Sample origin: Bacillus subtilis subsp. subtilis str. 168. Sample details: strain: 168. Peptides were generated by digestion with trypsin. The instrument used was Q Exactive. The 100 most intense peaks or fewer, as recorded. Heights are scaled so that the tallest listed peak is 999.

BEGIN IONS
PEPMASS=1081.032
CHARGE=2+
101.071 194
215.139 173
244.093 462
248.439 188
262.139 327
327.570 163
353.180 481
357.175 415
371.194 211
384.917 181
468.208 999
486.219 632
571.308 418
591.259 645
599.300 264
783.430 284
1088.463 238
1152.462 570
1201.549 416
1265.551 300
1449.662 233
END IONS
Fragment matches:
ion	m/z
y2	262.139
y5	591.259
y10	1152.462
y11	1265.551
y13	1449.662
b3	371.194
b4	486.219
b5	599.300
b7	783.430
y10-CH4SO	1088.463
y11-CH4SO	1201.549
b3-H2O	353.180
b4-H2O	468.208
a2	215.139
a5	571.308
int(QD)	244.093
int(LQD)	357.175
imm Q	101.071
Proposed sequence: ELQDIIAILGM(ox)DELGE(me)EDK
ID confidence: uncertain
Competing matches: ELQDIIAILGM(ox)DELGEE(me)DK (uncertain)
Positional isomers that this scan does not fully resolve.
Protein's organism: Bacillus subtilis
Neutral mass: 2160.049 Da